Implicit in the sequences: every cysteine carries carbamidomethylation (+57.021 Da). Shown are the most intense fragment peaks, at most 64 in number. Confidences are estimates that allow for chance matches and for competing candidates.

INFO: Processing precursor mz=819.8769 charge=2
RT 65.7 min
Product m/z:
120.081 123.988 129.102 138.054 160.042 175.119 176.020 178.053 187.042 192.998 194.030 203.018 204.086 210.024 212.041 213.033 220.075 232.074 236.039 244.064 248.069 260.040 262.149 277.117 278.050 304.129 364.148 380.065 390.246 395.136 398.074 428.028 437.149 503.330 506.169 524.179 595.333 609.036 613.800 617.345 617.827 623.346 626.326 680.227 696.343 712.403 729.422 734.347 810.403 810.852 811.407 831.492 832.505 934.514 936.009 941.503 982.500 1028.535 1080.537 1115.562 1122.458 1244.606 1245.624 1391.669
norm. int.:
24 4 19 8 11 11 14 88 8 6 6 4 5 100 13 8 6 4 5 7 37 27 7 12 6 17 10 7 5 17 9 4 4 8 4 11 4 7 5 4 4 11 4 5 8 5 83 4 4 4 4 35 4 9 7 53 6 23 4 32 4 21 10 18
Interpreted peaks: y1 175.119, y2 262.149, y3 390.246, y4 503.330, y6 729.422, y8 941.503, y9 1028.535, y10 1115.562, y11 1244.606, y12 1391.669, y12 2+ 696.343, b2 248.069, b3 395.136, b4 524.179, y6-NH3 712.403, y11-H2O 2+ 613.800, b4-H2O 506.169, b6-H2O 680.227, a2 220.075, int. FE 277.117, int. FES 364.148, int. CFE 437.149, imm F 120.081
Top hit: SCFESSPDPELKSR
Certainty: 99%
Other candidates: none
Formula: C68H107N19O26S
Error: +2.3 ppm
Explained intensity: 45%
From protein: Serine/arginine repetitive matrix protein 2 (SRRM2, Q9UQ35)
Position in protein: 871-884
Taxon: Homo sapiens
Observed mass: 1637.739 Da
Order taken from the database: S1-C2, P7-D8, P9-E10

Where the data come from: Species in the dataset: Homo sapiens and Mus musculus. Digest: trypsin. Spectra were acquired on Q Exactive.